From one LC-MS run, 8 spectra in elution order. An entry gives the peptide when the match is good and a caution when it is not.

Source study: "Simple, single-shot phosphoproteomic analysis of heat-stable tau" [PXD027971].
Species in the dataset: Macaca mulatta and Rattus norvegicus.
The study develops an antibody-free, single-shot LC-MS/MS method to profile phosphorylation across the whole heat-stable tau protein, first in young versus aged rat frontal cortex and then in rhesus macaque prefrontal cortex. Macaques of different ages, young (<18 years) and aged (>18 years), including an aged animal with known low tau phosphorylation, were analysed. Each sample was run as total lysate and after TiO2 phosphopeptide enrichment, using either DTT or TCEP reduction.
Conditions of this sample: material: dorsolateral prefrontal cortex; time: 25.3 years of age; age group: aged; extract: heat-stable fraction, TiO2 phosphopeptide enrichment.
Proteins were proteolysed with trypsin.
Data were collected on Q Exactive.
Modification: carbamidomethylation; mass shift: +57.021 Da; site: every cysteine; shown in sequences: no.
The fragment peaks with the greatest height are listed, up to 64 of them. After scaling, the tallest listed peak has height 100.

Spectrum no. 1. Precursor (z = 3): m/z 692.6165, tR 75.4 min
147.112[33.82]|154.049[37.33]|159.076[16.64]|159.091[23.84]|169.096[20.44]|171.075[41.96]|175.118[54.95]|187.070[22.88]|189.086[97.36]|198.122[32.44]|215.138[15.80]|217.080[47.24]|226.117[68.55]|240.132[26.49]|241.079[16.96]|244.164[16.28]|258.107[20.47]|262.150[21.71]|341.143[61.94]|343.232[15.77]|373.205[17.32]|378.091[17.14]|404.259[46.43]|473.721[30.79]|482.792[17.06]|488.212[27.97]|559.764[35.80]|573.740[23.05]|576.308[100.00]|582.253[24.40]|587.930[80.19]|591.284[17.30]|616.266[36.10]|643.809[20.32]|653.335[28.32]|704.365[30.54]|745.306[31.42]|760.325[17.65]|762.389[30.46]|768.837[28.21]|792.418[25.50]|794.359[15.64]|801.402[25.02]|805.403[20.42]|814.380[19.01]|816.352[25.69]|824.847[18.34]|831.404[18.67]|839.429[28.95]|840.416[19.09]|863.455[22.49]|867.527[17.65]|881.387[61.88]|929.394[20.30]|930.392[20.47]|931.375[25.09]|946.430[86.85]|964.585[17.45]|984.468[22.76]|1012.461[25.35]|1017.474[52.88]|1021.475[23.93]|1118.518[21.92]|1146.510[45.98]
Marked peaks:
| m/z | ion |
|---|---|
| 175.118 | y1 +R |
| 404.259 | y3 +TK |
| 576.308 | y5 +GD |
| 762.389 | y6 +W |
| 929.394 | y7 +S(ph) |
| 760.325 | y12^2+ |
| 930.392 | y15^2+ +PQD |
| 217.080 | b2 +SE |
| 831.404 | y7-98 |
| 946.430 | y8-98 |
| 473.721 | y8-98^2+ |
| 1017.474 | y9-98 |
| 1146.510 | y10-98 |
| 768.837 | y13-98^2+ |
| 881.387 | y15-98^2+ |
| 189.086 | a2 |
| 341.143 | int(PQD) |
| 488.212 | int(PQDF) |
| 159.091 | imm W |
Plausible peptides:
1. SEPQDFQEADS(ph)WGDTKR, confident
Mass error: +0.3 ppm

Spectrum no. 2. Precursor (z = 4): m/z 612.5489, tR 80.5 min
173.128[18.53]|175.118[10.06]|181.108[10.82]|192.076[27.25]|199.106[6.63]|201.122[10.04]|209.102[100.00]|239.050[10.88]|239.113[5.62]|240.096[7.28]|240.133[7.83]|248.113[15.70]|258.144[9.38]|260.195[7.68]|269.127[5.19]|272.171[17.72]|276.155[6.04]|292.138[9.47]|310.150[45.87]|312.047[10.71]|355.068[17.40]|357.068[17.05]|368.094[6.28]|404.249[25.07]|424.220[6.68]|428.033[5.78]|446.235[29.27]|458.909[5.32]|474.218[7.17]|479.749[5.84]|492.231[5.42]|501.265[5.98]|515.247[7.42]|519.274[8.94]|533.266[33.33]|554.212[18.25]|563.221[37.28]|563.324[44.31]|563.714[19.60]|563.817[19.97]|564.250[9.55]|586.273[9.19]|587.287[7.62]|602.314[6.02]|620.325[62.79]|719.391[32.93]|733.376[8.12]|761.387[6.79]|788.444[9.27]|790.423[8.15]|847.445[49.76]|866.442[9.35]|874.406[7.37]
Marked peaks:
| m/z | ion |
|---|---|
| 276.155 | y2 +EK |
| 404.249 | y3 +K |
| 519.274 | y4 +D |
| 620.325 | y5 +T |
| 719.391 | y6 +V |
| 790.423 | y7 +A |
| 847.445 | y8 +G |
| 209.102 | b2 +AH |
| 310.150 | b3 +T |
| 258.144 | y2-18 |
| 501.265 | y4-18 |
| 602.314 | y5-18 |
| 479.749 | y9-17^2+ |
| 292.138 | b3-18 |
| 181.108 | a2 |
| 173.128 | int(VT-28) |
| 199.106 | int(TP) |
| 201.122 | int(VT) |
| 239.113 | int(HT) |
| 474.218 | int(TDKE) |
Plausible peptides:
1. AHTPQS(ph)PHKHLGTQGAVTDKEK, likely
2. AHTPQSPHKHLGT(ph)QGAVTDKEK, unlikely

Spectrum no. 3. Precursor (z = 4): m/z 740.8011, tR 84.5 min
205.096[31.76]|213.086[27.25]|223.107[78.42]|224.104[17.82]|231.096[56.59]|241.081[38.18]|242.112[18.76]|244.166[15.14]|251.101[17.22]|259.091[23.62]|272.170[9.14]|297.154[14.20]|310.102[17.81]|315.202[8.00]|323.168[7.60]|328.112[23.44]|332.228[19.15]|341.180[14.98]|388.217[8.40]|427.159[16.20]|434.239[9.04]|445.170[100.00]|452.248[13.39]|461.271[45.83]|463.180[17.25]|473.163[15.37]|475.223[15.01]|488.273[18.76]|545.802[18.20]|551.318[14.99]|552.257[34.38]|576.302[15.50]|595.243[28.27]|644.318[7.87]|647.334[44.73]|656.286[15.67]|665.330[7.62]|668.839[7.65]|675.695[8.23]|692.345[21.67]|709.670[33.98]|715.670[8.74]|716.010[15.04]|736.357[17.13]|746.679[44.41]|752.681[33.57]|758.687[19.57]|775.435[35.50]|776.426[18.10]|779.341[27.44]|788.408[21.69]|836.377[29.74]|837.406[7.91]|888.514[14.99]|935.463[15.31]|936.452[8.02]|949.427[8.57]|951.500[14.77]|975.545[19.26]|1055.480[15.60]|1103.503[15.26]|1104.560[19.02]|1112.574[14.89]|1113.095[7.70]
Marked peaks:
| m/z | ion |
|---|---|
| 332.228 | y3 +GKK |
| 461.271 | y4 +E |
| 576.302 | y5 +D |
| 647.334 | y6 +A |
| 775.435 | y7 +K |
| 388.217 | y7^2+ |
| 888.514 | y8 +L |
| 975.545 | y9 +S |
| 488.273 | y9^2+ |
| 668.839 | y12^2+ +TME |
| 259.091 | b2 +EE |
| 315.202 | y3-17 |
| 241.081 | b2-18 |
| 328.112 | b3-18 |
| 231.096 | a2 |
| 475.223 | int(LTME) |
Plausible peptides:
1. EESYES(ph)SGEHES(ph)LTMESLKADEGKK, unlikely
2. EES(ph)YES(ph)SGEHESLTMESLKADEGKK, unlikely
3. EESYES(ph)S(ph)GEHESLTMESLKADEGKK, unlikely
4. EES(ph)YESSGEHES(ph)LTMESLKADEGKK, unlikely

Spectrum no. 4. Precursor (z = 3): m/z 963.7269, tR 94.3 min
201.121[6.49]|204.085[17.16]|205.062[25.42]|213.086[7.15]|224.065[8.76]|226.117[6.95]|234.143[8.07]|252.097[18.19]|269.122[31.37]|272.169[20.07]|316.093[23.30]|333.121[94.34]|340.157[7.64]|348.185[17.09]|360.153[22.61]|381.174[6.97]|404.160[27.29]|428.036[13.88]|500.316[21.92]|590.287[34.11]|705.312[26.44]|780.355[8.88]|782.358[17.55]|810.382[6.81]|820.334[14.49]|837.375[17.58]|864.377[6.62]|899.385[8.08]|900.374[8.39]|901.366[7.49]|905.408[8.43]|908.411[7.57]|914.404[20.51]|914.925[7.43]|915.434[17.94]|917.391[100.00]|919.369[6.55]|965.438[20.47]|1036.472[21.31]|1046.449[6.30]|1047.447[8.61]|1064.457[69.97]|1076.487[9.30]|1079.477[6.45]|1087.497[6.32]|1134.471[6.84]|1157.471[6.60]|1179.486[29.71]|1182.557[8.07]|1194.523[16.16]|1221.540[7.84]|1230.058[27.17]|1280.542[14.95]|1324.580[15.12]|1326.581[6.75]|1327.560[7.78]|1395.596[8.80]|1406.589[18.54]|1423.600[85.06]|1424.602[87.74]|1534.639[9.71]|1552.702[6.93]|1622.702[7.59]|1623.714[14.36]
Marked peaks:
| m/z | ion |
|---|---|
| 234.143 | y2 +SK |
| 348.185 | y3 +N |
| 590.287 | y5 +NQ |
| 705.312 | y6 +D |
| 820.334 | y7 +D |
| 917.391 | y8 +P |
| 1064.457 | y9 +F |
| 1179.486 | y10 +D |
| 1423.600 | y12 +PF |
| 1622.702 | y14 +AQ |
| 205.062 | b2 +M(ox)G |
| 333.121 | b3 +Q |
| 404.160 | b4 +A |
| 899.385 | y8-18 |
| 900.374 | y8-17 |
| 1046.449 | y9-18 |
| 1406.589 | y12-17 |
| 1534.639 | y13-17 |
| 1194.523 | y22-98^2+ |
| 269.122 | b3-64 |
| 316.093 | b3-17 |
| 340.157 | b4-64 |
| 864.377 | b17-98^2+ |
| 213.086 | int(PD) |
| 226.117 | int(QP) |
| 360.153 | int(PFD) |
| 1424.602 | y12 iso1 |
| 1623.714 | y14 iso1 |
Plausible peptides:
1. M(ox)GQAGSTIS(ph)NSHAQPFDFPDDNQNSK, unlikely
2. M(ox)GQAGSTISNS(ph)HAQPFDFPDDNQNSK, unlikely
3. M(ox)GQAGS(ph)TISNSHAQPFDFPDDNQNSK, unlikely
4. M(ox)GQAGST(ph)ISNSHAQPFDFPDDNQNSK, unlikely

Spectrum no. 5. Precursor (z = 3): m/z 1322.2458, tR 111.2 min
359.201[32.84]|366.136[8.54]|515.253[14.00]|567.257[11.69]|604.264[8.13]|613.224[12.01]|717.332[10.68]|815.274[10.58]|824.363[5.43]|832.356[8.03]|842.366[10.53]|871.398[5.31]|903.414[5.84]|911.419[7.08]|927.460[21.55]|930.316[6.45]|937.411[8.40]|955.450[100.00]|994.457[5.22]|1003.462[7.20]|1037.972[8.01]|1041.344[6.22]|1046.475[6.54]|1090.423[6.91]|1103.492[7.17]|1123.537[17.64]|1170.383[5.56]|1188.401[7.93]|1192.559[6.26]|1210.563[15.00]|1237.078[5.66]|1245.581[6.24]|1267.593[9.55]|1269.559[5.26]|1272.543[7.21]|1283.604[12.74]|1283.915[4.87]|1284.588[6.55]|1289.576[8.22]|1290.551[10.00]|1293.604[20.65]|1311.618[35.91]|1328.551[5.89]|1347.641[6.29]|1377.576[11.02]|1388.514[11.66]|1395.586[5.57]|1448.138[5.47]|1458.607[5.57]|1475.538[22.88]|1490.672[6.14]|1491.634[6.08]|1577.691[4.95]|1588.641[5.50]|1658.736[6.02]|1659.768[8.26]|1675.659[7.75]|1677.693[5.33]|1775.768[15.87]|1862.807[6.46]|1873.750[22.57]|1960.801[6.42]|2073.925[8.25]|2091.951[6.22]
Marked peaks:
| m/z | ion |
|---|---|
| 359.201 | y3 +PSR |
| 613.224 | y5 +SS(ph) |
| 815.274 | y7 +SD |
| 930.316 | y8 +D |
| 1188.401 | y10 +EE |
| 1388.514 | y12 +SL |
| 1475.538 | y13 +S |
| 1588.641 | y14 +L |
| 1675.659 | y15 +S |
| 1873.750 | y17 +PT |
| 1960.801 | y18 +S |
| 567.257 | b5 |
| 842.366 | b8 +SST |
| 955.450 | b9 +L |
| 1123.537 | b11 +PA |
| 1210.563 | b12 +S |
| 1311.618 | b13 +T |
| 1658.736 | b16 +PSY |
| 2091.951 | b21 |
| 1046.475 | b21^2+ |
| 1245.581 | b25^2+ |
| 515.253 | y5-98 |
| 1041.344 | y9-18 |
| 1090.423 | y10-98 |
| 1170.383 | y10-18 |
| 1290.551 | y12-98 |
| 1377.576 | y13-98 |
| 1490.672 | y14-98 |
| 1577.691 | y15-98 |
| 1775.768 | y17-98 |
| 1862.807 | y18-98 |
| 824.363 | b8-18 |
| 1192.559 | b12-18 |
| 1293.604 | b13-18 |
| 871.398 | b17-18^2+ |
| 994.457 | b20-17^2+ |
| 2073.925 | b21-18 |
| 1037.972 | b21-17^2+ |
| 1237.078 | b25-17^2+ |
| 927.460 | a9 |
| 1289.576 | p-98^3+ |
Plausible peptides:
1. SRGEHSSTLPASTPSYTSGTSPTSLSSLEEDSDSS(ph)PSR, likely
2. SRGEHSSTLPASTPSYTSGTSPTSLSSLEEDSDS(ph)SPSR, unlikely

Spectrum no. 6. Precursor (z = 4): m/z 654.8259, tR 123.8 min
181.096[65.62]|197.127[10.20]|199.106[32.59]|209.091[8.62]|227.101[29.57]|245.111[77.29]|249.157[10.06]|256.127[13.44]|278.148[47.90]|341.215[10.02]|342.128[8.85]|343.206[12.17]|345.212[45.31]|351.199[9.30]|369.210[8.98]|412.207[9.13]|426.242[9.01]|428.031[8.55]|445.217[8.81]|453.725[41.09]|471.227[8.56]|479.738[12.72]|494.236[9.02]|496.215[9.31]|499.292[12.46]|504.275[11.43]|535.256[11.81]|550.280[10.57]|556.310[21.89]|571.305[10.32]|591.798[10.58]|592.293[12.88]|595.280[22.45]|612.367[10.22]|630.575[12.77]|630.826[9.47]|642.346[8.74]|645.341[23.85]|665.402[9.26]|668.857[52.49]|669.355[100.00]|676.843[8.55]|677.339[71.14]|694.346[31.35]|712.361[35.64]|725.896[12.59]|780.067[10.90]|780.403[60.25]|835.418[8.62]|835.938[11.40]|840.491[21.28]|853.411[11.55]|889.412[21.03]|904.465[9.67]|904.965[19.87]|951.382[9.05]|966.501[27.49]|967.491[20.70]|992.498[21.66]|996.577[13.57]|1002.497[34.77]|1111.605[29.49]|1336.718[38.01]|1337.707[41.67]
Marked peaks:
| m/z | ion |
|---|---|
| 345.212 | y3 +PTK |
| 571.305 | y5 +PE |
| 840.491 | y7 +LR |
| 996.577 | y9 +GV |
| 1336.718 | y12 +PEN |
| 668.857 | y12^2+ |
| 199.106 | b2 +TP |
| 181.096 | b2-18 |
| 278.148 | b3-18 |
| 712.361 | b7-98 |
| 453.725 | b9-98^2+ |
| 535.256 | b10-98^2+ |
| 591.798 | b11-98^2+ |
Plausible peptides:
1. TPPAS(ph)LYHGYLPENGVLRPEPTK, possible
2. T(ph)PPASLYHGYLPENGVLRPEPTK, unlikely

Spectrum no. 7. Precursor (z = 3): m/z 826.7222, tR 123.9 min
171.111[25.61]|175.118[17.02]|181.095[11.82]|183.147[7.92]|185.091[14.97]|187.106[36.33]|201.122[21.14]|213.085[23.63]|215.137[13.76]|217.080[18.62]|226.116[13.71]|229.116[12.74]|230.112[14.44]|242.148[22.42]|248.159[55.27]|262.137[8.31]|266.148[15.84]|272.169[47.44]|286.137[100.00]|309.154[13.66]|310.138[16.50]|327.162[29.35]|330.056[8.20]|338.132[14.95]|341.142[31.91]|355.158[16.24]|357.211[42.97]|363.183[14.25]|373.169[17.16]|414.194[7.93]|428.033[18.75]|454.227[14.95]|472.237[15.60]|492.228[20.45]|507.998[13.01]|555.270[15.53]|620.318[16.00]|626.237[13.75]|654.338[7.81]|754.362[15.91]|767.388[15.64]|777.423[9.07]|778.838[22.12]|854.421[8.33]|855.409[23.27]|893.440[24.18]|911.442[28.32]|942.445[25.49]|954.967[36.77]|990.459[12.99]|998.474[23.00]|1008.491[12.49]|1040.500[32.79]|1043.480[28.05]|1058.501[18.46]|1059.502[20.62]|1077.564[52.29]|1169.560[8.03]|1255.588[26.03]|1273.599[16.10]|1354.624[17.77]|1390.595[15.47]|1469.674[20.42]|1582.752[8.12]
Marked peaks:
| m/z | ion |
|---|---|
| 248.159 | y2 +TK |
| 363.183 | y3 +D |
| 492.228 | y4 +E |
| 620.318 | y5 +K |
| 767.388 | y6 +F |
| 854.421 | y7 +S |
| 911.442 | y8 +G |
| 1058.501 | y9 +F |
| 171.111 | b2 +LG |
| 286.137 | b3 +D |
| 472.237 | b5 +VS |
| 893.440 | y8-18 |
| 1040.500 | y9-18 |
| 1255.588 | y11-98 |
| 1469.674 | y13-98 |
| 1582.752 | y14-98 |
| 954.967 | y17-98^2+ |
| 998.474 | y18-98^2+ |
| 454.227 | b5-18 |
| 1008.491 | b10-18 |
| 309.154 | int(PTQ-18) |
| 327.162 | int(PTQ) |
| 355.158 | int(KED-18) |
| 373.169 | int(KED) |
| 414.194 | int(SPTQ) |
| 555.270 | int(PTQID) |
| 654.338 | int(PTQIDV) |
| 1059.502 | y9 iso1 |
Plausible peptides:
1. LGDVSPTQIDVS(ph)QFGSFKEDTK, likely
2. LGDVSPT(ph)QIDVSQFGSFKEDTK, unlikely

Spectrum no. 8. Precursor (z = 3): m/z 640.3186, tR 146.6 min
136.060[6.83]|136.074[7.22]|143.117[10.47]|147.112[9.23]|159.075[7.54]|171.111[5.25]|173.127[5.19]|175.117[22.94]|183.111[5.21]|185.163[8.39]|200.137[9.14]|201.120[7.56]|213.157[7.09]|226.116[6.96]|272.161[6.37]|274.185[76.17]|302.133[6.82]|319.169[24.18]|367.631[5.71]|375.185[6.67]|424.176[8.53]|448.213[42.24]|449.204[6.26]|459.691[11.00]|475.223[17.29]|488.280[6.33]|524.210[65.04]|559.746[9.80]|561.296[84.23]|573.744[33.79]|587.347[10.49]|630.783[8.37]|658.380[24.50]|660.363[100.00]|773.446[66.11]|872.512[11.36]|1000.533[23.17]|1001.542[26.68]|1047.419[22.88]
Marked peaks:
| m/z | ion |
|---|---|
| 175.117 | y1 +R |
| 319.169 | y3 +SG |
| 448.213 | y4 +E |
| 561.296 | y5 +L |
| 660.363 | y6 +V |
| 773.446 | y7 +L |
| 872.512 | y8 +V |
| 1001.542 | y9 +E |
| 367.631 | b6^2+ |
| 424.176 | b7^2+ +L |
| 459.691 | b8^2+ +A |
| 1047.419 | b9 +E |
| 524.210 | b9^2+ |
| 573.744 | b10^2+ +V |
| 375.185 | b7-98^2+ |
| 475.223 | b9-98^2+ |
| 143.117 | int(GL-28) |
| 171.111 | int(GL) |
| 185.163 | int(VL-28) |
| 213.157 | int(VL) |
Plausible peptides:
1. S(ph)RTHDGLAEVLVLESGR, possible
2. SRT(ph)HDGLAEVLVLESGR, possible